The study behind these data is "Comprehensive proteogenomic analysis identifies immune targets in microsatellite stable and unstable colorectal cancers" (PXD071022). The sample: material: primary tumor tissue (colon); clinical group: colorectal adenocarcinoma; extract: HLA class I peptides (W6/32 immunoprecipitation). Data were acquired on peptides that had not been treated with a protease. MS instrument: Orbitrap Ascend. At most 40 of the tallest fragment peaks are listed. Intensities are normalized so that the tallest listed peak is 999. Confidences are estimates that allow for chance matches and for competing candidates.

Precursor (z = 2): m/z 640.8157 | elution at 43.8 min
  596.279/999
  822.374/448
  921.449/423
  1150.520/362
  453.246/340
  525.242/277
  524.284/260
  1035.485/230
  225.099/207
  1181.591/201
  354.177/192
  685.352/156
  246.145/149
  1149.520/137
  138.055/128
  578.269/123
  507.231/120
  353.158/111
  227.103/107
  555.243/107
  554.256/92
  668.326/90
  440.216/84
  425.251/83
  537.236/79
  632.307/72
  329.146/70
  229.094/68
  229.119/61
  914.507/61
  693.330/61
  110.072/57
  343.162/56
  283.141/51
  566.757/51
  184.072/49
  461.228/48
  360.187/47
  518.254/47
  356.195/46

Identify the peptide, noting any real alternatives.
SHQTAAPEVNNI 99%

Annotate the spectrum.
b6 = 596.28, b8 = 822.37, b9 = 921.45, b5 = 525.24, b10 = 1035.49, b2 = 225.10, y6 = 685.35, y2 = 246.15, b11 = 1149.52, b6-H2O = 578.27, b5-H2O = 507.23, b3 = 353.16, int(PE) = 227.10, int(PEVNN) = 554.26, y6-NH3 = 668.33, int(PEVN) = 440.22, p-NH3(2+) = 632.31, int(NN) = 229.09, y2-NH3 = 229.12, b7 = 693.33, immonium H = 110.07, y3-NH3 = 343.16, b11-NH3(2+) = 566.76, b9(2+) = 461.23, y3 = 360.19

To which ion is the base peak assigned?
Identity of m/z 596.279: b6 - the first 6 residues (SHQTAA), charge 1+.